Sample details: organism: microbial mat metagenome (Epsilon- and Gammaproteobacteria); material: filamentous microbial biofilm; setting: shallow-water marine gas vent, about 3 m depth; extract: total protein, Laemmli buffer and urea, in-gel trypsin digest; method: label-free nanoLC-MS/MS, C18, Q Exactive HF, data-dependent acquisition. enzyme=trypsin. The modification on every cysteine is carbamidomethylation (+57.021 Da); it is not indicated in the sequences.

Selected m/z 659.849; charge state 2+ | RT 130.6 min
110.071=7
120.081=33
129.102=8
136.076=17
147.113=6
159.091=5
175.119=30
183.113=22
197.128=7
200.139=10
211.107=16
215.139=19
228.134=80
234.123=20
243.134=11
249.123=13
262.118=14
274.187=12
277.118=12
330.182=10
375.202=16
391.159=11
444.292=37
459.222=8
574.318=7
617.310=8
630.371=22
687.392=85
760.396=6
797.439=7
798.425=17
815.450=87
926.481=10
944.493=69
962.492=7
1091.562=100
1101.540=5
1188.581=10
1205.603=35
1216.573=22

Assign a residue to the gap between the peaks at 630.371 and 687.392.
Difference 57.021, in line with glycine (G) (residue mass 57.021).

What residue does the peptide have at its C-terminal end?
Arginine, i.e. R.

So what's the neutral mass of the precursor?
It is 1317.683 Da, since (m/z − 1.00728) × 2 gives that value.

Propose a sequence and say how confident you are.
INFEQGWGLVR 99%

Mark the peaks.
y9	1091.56
y7	815.45
y6	687.39
b2	228.13
y8	944.49
y4	444.29
y10	1205.60
imm F	120.08
y1	175.12
y5	630.37
int. NF-CO	234.12
y7-NH3	798.43
b3	375.20
b2-NH3	211.11
int. NF	262.12
int. FE-CO	249.12
y2	274.19
int. FE	277.12
int. NFE	391.16
a2	200.14
y10-NH3	1188.58
y8-H2O	926.48
imm W	159.09

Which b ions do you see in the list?
b2 and b3.

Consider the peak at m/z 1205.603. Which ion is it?
m/z 1205.603 = y10; the last 10 residues (NFEQGWGLVR), charge 1+.

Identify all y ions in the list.
y1, y2, y4, y5, y6, y7, y8, y9 and y10.

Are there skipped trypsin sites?
Missed cleavages: none.